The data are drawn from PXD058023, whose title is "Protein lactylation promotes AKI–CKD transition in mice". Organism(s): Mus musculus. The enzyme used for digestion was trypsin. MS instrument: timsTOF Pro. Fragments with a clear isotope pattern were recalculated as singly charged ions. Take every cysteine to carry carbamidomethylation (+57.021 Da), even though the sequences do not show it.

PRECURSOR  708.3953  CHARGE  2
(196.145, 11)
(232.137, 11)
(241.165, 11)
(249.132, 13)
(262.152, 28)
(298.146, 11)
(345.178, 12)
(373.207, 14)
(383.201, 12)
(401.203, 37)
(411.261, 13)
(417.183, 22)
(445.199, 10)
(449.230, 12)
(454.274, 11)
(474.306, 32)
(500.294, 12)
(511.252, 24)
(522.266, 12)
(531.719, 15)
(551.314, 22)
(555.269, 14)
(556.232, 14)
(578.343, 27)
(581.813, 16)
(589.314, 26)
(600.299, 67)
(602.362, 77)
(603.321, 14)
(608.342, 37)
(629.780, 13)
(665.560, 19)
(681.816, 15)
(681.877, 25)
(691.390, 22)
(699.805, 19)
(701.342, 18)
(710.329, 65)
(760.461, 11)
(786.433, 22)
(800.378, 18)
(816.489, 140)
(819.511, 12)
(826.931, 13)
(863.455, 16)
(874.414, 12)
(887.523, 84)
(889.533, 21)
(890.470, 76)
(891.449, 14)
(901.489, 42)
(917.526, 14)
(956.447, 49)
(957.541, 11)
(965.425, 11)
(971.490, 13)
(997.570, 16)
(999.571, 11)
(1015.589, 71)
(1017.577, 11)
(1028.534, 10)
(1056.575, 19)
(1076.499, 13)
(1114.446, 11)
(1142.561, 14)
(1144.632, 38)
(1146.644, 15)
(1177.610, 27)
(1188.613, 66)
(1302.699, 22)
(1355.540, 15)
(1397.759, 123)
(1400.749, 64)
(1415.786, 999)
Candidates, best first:
* LSAEQAK[hydroxyisobutyryl]QLVSR (90%)
Chemical formula: C60H106N18O21
Monoisotopic mass: 1414.7780 Da
From protein: Cell cycle and apoptosis regulator protein 2 (Ccar2, Q8VDP4)
Species: Mus musculus
Order not shown by the fragments: L9-V10, S11-R12
Peak annotations:
  262.152 y(2)
  373.207 a(4)
  401.203 b(4)
  474.306 y(4)
  511.252 b(5)-18
  600.299 b(6)
  602.362 y(5)
  608.342 y(10)^2
  816.489 y(6)
  887.523 y(7)
  997.570 y(8)-18
  1015.589 y(8)
  1144.632 y(9)
  1302.699 y(11)
  1415.786 precursor